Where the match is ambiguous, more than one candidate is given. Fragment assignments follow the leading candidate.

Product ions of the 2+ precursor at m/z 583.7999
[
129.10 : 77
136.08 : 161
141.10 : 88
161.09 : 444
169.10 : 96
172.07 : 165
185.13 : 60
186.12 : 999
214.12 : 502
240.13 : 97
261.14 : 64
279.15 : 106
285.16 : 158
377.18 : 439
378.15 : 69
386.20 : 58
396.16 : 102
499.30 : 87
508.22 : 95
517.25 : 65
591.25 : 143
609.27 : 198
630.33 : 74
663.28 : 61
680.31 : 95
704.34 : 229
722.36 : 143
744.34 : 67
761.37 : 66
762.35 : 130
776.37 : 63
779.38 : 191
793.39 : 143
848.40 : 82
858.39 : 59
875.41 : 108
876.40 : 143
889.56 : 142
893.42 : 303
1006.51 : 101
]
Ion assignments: 161.09 [y(2) +AA]; 214.12 [b(2) +NV]; 377.18 [b(3) +Y]; 508.22 [b(4) +M]; 609.27 [b(5) +T]; 722.36 [b(6) +L]; 779.38 [b(7) +G]; 893.42 [b(8) +N]; 1006.51 [b(9) +L]; 704.34 [b(6)-H2O]; 761.37 [b(7)-H2O]; 762.35 [b(7)-NH3]; 875.41 [b(8)-H2O]; 876.40 [b(8)-NH3]; 186.12 [a(2)]; 172.07 [int GN]; 185.13 [int LA]; 285.16 [int LGN]; 378.15 [int YMT-H2O]; 386.20 [int TLGN]; 396.16 [int YMT]; 136.08 [immonium Y]
Putative peptide: NVYMTLGNLAA
Chance of being right: 99%
Molecular formula: C51H83N13O16S; Theoretical neutral mass: 1165.5801 Da; Mass error: +4.4 ppm; Intensity explained: 75%; Bond coverage: 8 of 10; Taxon: Methanococcus maripaludis; Precursor neutral mass: 1165.585 Da; Peptide ends: one end was not made by the enzyme; Order taken from the database: N1-V2

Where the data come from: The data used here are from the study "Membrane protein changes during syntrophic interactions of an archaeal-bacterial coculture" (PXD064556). The study covers Nitratidesulfovibrio vulgaris str. Hildenborough and Methanococcus maripaludis S2. Digestion was done with trypsin. Fragmentation: HCD; instrument: Orbitrap Exploris 480.